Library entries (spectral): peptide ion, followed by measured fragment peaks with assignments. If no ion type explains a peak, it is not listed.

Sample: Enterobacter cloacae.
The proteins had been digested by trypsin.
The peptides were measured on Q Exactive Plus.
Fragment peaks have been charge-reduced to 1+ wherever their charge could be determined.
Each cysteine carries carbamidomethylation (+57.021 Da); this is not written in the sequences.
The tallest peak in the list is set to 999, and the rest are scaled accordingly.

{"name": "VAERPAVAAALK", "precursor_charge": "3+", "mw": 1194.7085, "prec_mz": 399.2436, "ions": [[1096.65, 999, "y11"], [147.11, 473, "y1"], [86.10, 419, "Imm-L/I"], [129.10, 300, "y1-H2O"], [1025.62, 288, "y10"], [130.09, 241, "y1-NH3"], [143.12, 195, "a2"], [84.08, 176, "Imm-K-NH3"], [260.20, 175, "y2"], [624.35, 131, "b6"], [171.11, 89, "b2"], [473.31, 70, "y5"], [740.47, 63, "y8"], [331.24, 62, "y3"], [357.19, 60, "internal-AER"], [896.57, 55, "y9"], [402.27, 43, "y4"], [312.68, 32, "b6++"], [242.19, 29, "y2-H2O"], [214.12, 25, "internal-AAA"], [596.35, 24, "a6"], [143.08, 16, "internal-AA"], [553.31, 16, "b5"], [481.28, 16, "internal-PAVAAA"], [286.15, 16, "internal-ER"]]}
Estimated confidence: confident, 99%

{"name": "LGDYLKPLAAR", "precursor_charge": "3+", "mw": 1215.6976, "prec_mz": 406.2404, "ions": [[527.33, 999, "y5"], [136.08, 951, "Imm-Y"], [86.10, 642, "Imm-L/I"], [655.43, 305, "y6"], [1103.62, 273, "y10"], [175.12, 266, "y1"], [336.12, 228, "internal-GDY"], [768.51, 85, "y7"], [112.09, 83, "Imm-R-NH3"], [931.58, 78, "y8"], [251.10, 67, "internal-DY-CO"], [430.28, 62, "y4"], [158.09, 58, "y1-NH3"], [317.19, 56, "y3"], [286.14, 53, "b3"], [242.19, 50, "internal-LK"], [1046.61, 48, "y9"], [171.11, 46, "b2"], [143.12, 44, "a2"], [279.10, 41, "internal-DY"], [157.11, 39, "y1-H2O"], [638.40, 31, "y6-NH3"], [449.21, 30, "b4"], [510.30, 30, "y5-NH3"], [1085.62, 19, "y10-H2O"]]}
Estimated confidence: confident, 99%

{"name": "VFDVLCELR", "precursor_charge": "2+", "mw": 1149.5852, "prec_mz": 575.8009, "ions": [[86.10, 999, "Imm-L/I"], [904.46, 767, "y7"], [120.08, 708, "Imm-F"], [219.15, 392, "a2"], [690.36, 348, "y5"], [175.12, 257, "y1"], [362.17, 225, "b3"], [789.43, 201, "y6"], [1051.52, 170, "y8"], [102.06, 88, "Imm-E"], [247.14, 88, "b2"], [288.20, 88, "y2"], [84.05, 88, "Imm-E-H2O"], [243.13, 78, "internal-EL"], [215.14, 70, "internal-EL-CO"], [263.10, 50, "internal-FD"], [112.09, 37, "Imm-R-NH3"]]}
Estimated confidence: confident, 99%